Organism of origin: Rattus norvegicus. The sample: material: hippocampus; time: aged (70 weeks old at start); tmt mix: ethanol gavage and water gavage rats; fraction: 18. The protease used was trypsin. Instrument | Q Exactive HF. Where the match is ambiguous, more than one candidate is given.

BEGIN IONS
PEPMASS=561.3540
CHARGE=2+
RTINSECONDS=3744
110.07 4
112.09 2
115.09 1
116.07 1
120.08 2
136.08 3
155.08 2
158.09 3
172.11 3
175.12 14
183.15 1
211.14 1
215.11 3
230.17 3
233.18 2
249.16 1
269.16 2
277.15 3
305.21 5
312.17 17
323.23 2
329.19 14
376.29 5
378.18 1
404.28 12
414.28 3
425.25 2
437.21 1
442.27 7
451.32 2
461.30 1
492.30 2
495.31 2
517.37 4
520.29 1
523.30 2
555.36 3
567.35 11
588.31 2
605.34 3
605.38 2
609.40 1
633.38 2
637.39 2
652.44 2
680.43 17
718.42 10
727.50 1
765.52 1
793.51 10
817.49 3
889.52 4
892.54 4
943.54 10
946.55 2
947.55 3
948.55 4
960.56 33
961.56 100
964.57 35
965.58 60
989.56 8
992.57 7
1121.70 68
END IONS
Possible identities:
#1 (tmtpro)-VYLLPGR - 0.99
Elemental formula: C47[13C]7H89N11[15N]2O12
Theoretical neutral mass: 1120.6929 Da
Mass error: +0.5 ppm
Share of listed intensity explained: 39%
Cleavages seen: 5 of 6
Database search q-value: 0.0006
Protein: Protein piccolo (Pclo, Q9JKS6)
Residues: 4679-4685
Residues whose order the peaks leave open: P5-G6
Fragment annotation: 112.09 R-NH3 immonium, 136.08 Y immonium, 158.09 y1-NH3, 175.12 y1, 215.11 y2-NH3, 305.21 tag ion, 312.17 y3-NH3, 329.19 y3, 376.29 a1, 404.28 b1, 425.25 y4-NH3, 442.27 y4, 555.36 y5, 567.35 b2, 652.44 a3, 680.43 b3, 718.42 y6, 765.52 a4, 793.51 b4, 1121.70 parent